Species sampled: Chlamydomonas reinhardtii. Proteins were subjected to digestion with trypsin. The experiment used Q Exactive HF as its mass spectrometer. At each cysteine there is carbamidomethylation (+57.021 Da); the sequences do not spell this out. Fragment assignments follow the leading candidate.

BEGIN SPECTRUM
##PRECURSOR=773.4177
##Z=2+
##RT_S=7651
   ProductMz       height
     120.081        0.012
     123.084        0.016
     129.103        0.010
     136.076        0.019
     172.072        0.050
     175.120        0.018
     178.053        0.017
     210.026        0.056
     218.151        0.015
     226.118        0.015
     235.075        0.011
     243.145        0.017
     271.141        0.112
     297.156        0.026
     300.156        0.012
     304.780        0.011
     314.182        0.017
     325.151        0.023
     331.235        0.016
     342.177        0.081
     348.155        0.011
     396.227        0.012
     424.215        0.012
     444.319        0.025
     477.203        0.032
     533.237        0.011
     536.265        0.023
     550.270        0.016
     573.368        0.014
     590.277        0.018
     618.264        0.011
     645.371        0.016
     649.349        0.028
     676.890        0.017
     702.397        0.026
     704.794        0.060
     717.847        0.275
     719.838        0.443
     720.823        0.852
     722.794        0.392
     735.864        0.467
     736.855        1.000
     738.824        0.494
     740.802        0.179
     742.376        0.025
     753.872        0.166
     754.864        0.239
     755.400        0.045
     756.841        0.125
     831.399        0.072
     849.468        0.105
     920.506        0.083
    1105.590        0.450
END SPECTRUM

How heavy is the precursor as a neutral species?
The neutral mass is 1544.821 Da, from (m/z − 1.00728) × 2.

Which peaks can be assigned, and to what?
y2+ 218.151
y3+ 331.235
y4+ 444.319
y5+ 573.368
y6+ 702.397
y7+ 849.468
y8+ 920.506
y10+ 1105.590
b2+ 172.072
b3+ 271.141
b4+ 342.177
y1-H2O+ 129.103
b4-NH3+ 325.151
b5-NH3+ 424.215
a3+ 243.145
a4+ 314.182
immonium F 120.081

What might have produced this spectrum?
{"GNVAVGQAFEELLAK": "very high, 99%"}

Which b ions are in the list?
b2, b3 and b4.

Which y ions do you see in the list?
y2, y3, y4, y5, y6, y7, y8 and y10.

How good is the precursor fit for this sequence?
Theory gives m/z 773.4172; the error is then +0.6 ppm.